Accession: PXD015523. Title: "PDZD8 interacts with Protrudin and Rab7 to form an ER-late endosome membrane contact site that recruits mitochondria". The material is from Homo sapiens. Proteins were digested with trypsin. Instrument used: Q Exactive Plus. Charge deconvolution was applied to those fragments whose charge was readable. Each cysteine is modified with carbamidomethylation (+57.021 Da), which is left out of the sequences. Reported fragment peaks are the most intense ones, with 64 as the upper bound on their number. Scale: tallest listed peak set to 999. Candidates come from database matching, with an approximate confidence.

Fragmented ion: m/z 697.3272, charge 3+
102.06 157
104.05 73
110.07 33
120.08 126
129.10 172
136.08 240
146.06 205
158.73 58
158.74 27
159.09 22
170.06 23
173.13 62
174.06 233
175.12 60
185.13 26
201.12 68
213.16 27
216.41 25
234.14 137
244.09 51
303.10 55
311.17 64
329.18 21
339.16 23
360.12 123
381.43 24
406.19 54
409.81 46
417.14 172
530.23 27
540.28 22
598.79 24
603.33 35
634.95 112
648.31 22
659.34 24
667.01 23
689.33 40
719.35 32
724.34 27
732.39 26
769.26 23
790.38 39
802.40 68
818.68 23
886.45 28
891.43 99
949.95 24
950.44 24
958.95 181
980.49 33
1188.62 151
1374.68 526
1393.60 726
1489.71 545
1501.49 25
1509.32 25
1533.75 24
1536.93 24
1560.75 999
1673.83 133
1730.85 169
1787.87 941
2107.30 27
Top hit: [+42.0106]-MEGGLADGEPDRTSLLGDSK
Confidence: 99%
Modified residues: acetylation on the N-terminus
Formula: C85H140N24O35S
Monoisotopic mass: 2088.9634 Da
Share of listed intensity explained: 69%
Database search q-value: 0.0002
From protein: Oxysterol-binding protein-related protein 8 (OSBPL8, Q9BZF1)
Order taken from the database: P10-L16, G17-D18, S19-K20
Matched peaks:
* 1560.75 = y15
* 1787.87 = y18
* 1489.71 = y14
* 1374.68 = y13
* 174.06 = b1
* 146.06 = a1
* 958.95 = y19 2+
* 129.10 = y1-H2O
* 417.14 = b4
* 1730.85 = y17
* 102.06 = immonium E
* 1188.62 = y11
* 234.14 = y2
* 1673.83 = y16
* 360.12 = b3
* 104.05 = immonium M
* 201.12 = internal-SL
* 173.13 = internal-SL-CO
* 303.10 = b2
* 406.19 = y4
* 244.09 = internal-EGG
* 530.23 = b5
* 185.13 = internal-LA
* 950.44 = y19-NH3 2+
* 949.95 = y19-H2O 2+
* 659.34 = y12 2+